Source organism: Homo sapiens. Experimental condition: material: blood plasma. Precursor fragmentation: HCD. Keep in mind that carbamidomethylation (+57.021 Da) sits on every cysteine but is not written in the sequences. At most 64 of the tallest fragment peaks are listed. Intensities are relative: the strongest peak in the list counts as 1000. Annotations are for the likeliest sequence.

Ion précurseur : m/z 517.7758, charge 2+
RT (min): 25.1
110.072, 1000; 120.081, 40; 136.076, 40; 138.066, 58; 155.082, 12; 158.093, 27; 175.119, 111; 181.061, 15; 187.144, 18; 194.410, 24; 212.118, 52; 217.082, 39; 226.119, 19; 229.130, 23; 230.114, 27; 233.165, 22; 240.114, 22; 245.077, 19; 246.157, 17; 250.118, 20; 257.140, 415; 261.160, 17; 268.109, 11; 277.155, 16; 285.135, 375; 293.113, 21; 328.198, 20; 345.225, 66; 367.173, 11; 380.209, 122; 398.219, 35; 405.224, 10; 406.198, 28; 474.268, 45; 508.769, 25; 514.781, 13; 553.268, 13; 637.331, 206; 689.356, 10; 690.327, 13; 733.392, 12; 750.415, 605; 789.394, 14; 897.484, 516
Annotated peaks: 175.12 [y1]; 246.16 [y2]; 345.23 [y3]; 474.27 [y4]; 637.33 [y5]; 750.42 [y6]; 897.48 [y7]; 285.14 [b2]; 398.22 [b3]; 690.33 [b5]; 789.39 [b6]; 158.09 [y1-NH3]; 229.13 [y2-NH3]; 328.20 [y3-NH3]; 733.39 [y6-NH3]; 380.21 [b3-H2O]; 257.14 [a2]; 508.77 [precursor-H2O++]; 233.17 [int FL-CO]; 261.16 [int FL]; 277.16 [int LY]; 293.11 [int YE]; 406.20 [int LYE]; 553.27 [int FLYE]; 110.07 [imm. H]; 120.08 [imm. F]; 136.08 [imm. Y]
Top hit: HFLYEVAR (0.99)
Calculated monoisotopic mass: 1033.5345 Da
Explained intensity: 91%
Backbone bonds with an ion: 7 of 7
Species: Homo sapiens
Measured neutral mass: 1033.537 Da